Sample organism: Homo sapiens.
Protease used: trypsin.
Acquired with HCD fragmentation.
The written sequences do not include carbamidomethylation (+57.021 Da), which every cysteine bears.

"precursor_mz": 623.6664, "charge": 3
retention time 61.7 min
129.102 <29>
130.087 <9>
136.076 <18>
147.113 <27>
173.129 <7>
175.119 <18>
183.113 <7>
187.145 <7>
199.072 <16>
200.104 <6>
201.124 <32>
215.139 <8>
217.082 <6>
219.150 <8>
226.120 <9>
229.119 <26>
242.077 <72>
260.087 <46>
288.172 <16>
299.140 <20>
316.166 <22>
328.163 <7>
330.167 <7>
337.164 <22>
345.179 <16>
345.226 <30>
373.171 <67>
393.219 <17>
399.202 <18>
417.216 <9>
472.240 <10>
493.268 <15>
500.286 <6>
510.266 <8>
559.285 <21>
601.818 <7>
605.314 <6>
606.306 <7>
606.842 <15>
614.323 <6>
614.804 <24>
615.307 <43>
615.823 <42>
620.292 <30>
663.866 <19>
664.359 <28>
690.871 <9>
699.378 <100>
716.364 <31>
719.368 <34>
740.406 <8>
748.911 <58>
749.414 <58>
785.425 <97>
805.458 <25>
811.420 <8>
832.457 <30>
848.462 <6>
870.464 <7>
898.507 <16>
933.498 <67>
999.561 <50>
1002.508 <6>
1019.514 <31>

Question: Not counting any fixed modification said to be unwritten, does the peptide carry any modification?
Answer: Yes, it bears carbamylation on the N-terminus.

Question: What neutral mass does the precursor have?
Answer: 1867.977 Da; that is (m/z − 1.00728) times 3.

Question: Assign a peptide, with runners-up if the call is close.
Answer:
1) (+43.01)-SELVANNVTLPAGEQRK	0.99

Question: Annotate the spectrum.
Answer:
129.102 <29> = y_1-18
130.087 <9> = y_1-17
136.076 <18> = ?
147.113 <27> = y_1
173.129 <7> = internal VT-28
175.119 <18> = ?
183.113 <7> = internal VT-18
187.145 <7> = internal TL-28
199.072 <16> = ?
200.104 <6> = ?
201.124 <32> = internal VT
215.139 <8> = internal TL
217.082 <6> = ?
219.150 <8> = ?
226.120 <9> = internal PAG
229.119 <26> = ?
242.077 <72> = b_2-18
260.087 <46> = b_2
288.172 <16> = ?
299.140 <20> = ?
316.166 <22> = ?
328.163 <7> = internal NNV
330.167 <7> = ?
337.164 <22> = ?
345.179 <16> = a_3
345.226 <30> = ?
373.171 <67> = b_3
393.219 <17> = y_7^2+
399.202 <18> = ?
417.216 <9> = ?
472.240 <10> = b_4
493.268 <15> = ?
500.286 <6> = y_9^2+
510.266 <8> = ?
559.285 <21> = ?
601.818 <7> = ?
605.314 <6> = ?
606.306 <7> = ?
606.842 <15> = y_11^2+
614.323 <6> = ?
614.804 <24> = ?
615.307 <43> = ?
615.823 <42> = ?
620.292 <30> = ?
663.866 <19> = y_12^2+
664.359 <28> = ?
690.871 <9> = y_13-17^2+
699.378 <100> = y_13^2+
716.364 <31> = ?
719.368 <34> = ?
740.406 <8> = y_14-17^2+
748.911 <58> = y_14^2+
749.414 <58> = y_14^2+ isotope
785.425 <97> = y_7
805.458 <25> = y_15^2+
811.420 <8> = ?
832.457 <30> = ?
848.462 <6> = ?
870.464 <7> = ?
898.507 <16> = y_8
933.498 <67> = ?
999.561 <50> = y_9
1002.508 <6> = ?
1019.514 <31> = ?

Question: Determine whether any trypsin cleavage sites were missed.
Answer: No cut occurred after R16, so the count is 1.

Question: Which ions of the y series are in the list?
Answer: y1, y7, y8, y9, y11, y12, y13, y14 and y15.

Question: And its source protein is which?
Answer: Lamina-associated polypeptide 2, isoform alpha (TMPO, P42166), residues 18 to 34.

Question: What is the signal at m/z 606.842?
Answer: The peak at m/z 606.842 is the ion y_11^2+, which here means the last 11 residues (NVTLPAGEQRK), charge 2+.